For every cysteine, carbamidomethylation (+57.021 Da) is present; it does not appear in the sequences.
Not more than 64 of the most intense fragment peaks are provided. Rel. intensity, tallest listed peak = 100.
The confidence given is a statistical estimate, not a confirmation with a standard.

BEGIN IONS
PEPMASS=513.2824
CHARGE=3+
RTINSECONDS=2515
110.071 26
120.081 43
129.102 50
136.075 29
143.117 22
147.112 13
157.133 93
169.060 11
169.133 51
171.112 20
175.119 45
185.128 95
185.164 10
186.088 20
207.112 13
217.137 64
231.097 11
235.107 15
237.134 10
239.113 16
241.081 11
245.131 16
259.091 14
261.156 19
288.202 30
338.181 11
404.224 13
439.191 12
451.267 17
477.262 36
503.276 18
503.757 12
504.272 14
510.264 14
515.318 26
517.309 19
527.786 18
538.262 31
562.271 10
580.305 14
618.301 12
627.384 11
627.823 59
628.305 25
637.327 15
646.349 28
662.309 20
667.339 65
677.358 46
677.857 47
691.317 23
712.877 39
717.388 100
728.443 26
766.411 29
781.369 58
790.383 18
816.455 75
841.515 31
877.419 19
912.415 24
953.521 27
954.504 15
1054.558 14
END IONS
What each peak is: immonium H = 110.071; a2 = 157.133; y1 = 175.119; b2 = 185.128; internal-THV = 338.181; y3 = 404.224; internal-AETH = 439.191; y8++ = 477.262; y4 = 517.309; y9++ = 527.786; y11++ = 627.823; y5 = 646.349; y12++ = 677.358; y12++ iso1 = 677.857; y13++ = 712.877; y6 = 717.388; y7 = 816.455; y8 = 953.521; y9 = 1054.558
Candidate: LAVAETHVAELTQR (prob. 0.99)
PTMs: none
Elemental formula: C66H112N20O22
Theoretical neutral mass: 1536.8260 Da
Intensity explained: 44%
Bonds covered: 11 of 13
Residues whose order the peaks leave open: A4-E5, T12-Q13

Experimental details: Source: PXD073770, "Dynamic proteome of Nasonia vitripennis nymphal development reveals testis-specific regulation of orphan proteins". The origin of the sample is Nasonia vitripennis. The protease used was trypsin. The data come from Q Exactive HF.